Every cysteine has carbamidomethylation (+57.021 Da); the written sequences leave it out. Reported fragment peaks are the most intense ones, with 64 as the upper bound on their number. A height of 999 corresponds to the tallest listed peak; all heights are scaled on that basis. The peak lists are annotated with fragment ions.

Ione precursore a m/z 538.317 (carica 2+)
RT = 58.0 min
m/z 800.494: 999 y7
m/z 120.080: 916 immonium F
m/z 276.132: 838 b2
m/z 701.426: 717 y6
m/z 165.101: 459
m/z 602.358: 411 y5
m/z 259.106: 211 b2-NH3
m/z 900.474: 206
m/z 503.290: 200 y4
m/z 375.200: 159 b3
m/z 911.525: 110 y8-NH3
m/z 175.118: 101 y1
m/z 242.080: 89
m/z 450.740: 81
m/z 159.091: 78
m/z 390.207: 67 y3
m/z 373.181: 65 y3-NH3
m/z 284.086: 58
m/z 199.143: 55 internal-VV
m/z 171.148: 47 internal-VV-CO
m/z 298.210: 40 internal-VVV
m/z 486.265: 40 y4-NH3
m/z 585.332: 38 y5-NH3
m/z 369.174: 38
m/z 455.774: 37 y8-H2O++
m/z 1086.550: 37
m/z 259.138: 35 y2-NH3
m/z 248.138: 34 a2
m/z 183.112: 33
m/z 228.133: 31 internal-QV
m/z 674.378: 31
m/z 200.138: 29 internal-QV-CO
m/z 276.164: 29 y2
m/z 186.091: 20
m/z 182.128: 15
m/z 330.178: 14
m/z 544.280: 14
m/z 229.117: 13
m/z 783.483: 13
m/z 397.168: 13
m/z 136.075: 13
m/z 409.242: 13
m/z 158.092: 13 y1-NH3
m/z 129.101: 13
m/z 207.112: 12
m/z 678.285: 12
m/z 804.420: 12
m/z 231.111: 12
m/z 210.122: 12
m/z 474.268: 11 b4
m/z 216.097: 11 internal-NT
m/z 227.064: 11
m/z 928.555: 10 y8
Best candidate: FQVVVLNTR (high)
Modified residues: none | Monoisotopic mass: 1074.6186 Da | Bonds covered: 8 of 8 | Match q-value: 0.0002 | Taxon: Saccharomyces cerevisiae | Precursor neutral mass: 1074.619 Da

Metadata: Biological source: Saccharomyces cerevisiae. Immunopurified OST complexes (Ost4-1D4 tag) digested by FASP with trypsin; for site occupancy, peptides deglycosylated with EndoH; C18 ZipTip desalting; nanoLC C18 on Q Exactive, HCD data-dependent MS/MS (400–2000 m/z for occupancy, 800–2000 m/z for glycoprofiling). Experimental condition: strain: BY4742 derivative; material: purified oligosaccharyltransferase complex; genotype: OST3 complex only (ost6 deletion, OST3 overexpression, OST4-1D4 tag); extract: tryptic peptides, EndoH deglycosylated. Digestion was done with trypsin. The measurements used Q Exactive as the mass spectrometer and HCD for fragmentation.